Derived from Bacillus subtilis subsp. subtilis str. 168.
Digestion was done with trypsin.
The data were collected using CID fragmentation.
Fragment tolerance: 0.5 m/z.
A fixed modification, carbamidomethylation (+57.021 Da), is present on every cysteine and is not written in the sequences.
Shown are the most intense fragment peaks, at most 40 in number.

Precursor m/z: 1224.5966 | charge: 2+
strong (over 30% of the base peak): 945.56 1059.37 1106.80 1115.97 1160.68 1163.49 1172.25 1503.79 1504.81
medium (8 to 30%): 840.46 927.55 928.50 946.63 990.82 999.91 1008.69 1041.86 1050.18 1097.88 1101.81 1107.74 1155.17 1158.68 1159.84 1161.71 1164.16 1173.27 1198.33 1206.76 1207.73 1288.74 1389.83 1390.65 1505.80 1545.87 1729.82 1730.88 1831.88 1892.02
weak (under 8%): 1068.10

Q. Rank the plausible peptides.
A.
- LAEEDPTFRTQTNPETGQTIIS (prob. 99%)

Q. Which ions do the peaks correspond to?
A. 927.55: y9-H2O | 928.50: y9-NH3 | 945.56: y9 | 946.63: y9 M+1 | 1008.69: b18++ | 1059.37: b19++ or y19-H2O++ | 1068.10: y19++ | 1160.68: y11 or b10 | 1172.25: b21++ | 1288.74: y12 or b11 | 1389.83: y13 or b12 | 1503.79: b13 | 1504.81: b13 M+1 | 1545.87: y14 | 1729.82: b15 | 1730.88: b15 M+1

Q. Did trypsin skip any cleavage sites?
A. Uncut after R9; total 1.